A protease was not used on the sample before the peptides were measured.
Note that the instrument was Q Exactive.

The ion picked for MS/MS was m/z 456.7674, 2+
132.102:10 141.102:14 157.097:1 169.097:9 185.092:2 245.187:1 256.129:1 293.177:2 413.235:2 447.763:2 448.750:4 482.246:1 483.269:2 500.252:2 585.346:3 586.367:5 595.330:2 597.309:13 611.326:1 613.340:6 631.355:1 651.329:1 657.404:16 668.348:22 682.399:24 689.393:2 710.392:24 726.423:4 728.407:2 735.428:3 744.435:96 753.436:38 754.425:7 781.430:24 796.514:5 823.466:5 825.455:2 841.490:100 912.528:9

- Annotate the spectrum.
  132.10 -> y1 | 245.19 -> y2 | 586.37 -> y5 | 657.40 -> y6 | 744.44 -> y7 | 841.49 -> y8 | 169.10 -> b2 | 256.13 -> b3 | 483.27 -> b5 | 611.33 -> b6 | 668.35 -> b7 | 781.43 -> b8 | 413.24 -> y4-NH3 | 726.42 -> y7-H2O | 141.10 -> a2 | 753.44 -> a8 | 447.76 -> precursor-H2O^2 | 912.53 -> precursor | 157.10 -> int(PS-CO) | 185.09 -> int(PS) | 597.31 -> int(PSARQG)

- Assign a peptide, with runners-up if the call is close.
  APSARQGIL, probability 99%